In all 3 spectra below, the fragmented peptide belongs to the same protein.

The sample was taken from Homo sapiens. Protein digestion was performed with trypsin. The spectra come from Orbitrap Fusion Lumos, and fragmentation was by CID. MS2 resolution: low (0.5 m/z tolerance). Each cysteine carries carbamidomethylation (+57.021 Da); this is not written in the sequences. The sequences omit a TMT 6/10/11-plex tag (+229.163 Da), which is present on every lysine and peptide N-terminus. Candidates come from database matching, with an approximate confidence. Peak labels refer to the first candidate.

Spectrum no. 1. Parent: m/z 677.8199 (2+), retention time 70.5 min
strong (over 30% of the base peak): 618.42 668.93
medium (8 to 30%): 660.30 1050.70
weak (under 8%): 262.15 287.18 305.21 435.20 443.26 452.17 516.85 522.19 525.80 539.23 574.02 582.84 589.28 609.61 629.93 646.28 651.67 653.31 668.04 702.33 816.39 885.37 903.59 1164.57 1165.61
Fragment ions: 589.28 (b_3 +EDD), 702.33 (b_4 +L), 816.39 (b_5 +N), 903.59 (b_6 +S), 1050.70 (b_7 +F), 1164.57 (b_8 +N), 668.93 (p-H2O++), 1165.61 (b_8 13C)
Best candidate: EDDLNSFNAT, probability 0.99

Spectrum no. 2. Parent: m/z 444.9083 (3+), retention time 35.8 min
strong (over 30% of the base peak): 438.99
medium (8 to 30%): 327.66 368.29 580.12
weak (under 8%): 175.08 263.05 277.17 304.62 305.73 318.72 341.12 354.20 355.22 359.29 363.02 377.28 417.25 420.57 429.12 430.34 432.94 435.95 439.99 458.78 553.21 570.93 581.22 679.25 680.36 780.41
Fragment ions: 679.25 (y_5), 780.41 (y_6 +T), 553.21 (b_3 +EGH), 277.17 (b_3++), 327.66 (b_4++ +T), 377.28 (b_5++ +V), 318.72 (b_4-H2O++), 368.29 (b_5-H2O++), 570.93 (b_8-H2O++), 580.12 (y_4 or b_8++), 438.99 (p-H2O+++), 680.36 (y_5 13C)
Best candidate: EGHTVYLER, probability 0.99

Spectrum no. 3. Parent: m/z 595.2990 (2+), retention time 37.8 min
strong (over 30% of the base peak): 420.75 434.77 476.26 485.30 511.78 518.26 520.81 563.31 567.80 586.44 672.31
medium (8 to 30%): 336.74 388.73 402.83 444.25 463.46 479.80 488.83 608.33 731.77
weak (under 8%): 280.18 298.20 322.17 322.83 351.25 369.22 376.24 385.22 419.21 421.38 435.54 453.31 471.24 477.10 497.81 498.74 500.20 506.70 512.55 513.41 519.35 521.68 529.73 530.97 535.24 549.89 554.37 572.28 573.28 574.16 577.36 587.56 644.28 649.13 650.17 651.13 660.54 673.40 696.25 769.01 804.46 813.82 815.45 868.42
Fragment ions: 322.17 (y_3 +TAM), 518.26 (y_5 +PV), 535.24 (b_3 +ASM[+15.9949]), 672.31 (b_4 +H), 336.74 (b_4++), 868.42 (b_6 +PV), 434.77 (b_6++), 485.30 (b_7++ +T), 520.81 (b_8++ +A), 500.20 (y_5-H2O), 586.44 (p-H2O++), 519.35 (y_5 13C), 673.40 (b_4 13C)
Best candidate: ASM[+15.9949]HPVTAM, probability 0.99

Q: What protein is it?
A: Leukotriene A-4 hydrolase (LTA4H, P09960).

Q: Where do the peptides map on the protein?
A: EGHTVYLER (319-327), EDDLNSFNAT (481-490), ASMHPVTAM (594-602).

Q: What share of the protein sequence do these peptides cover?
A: Covered: 28 of 611 residues = 5%.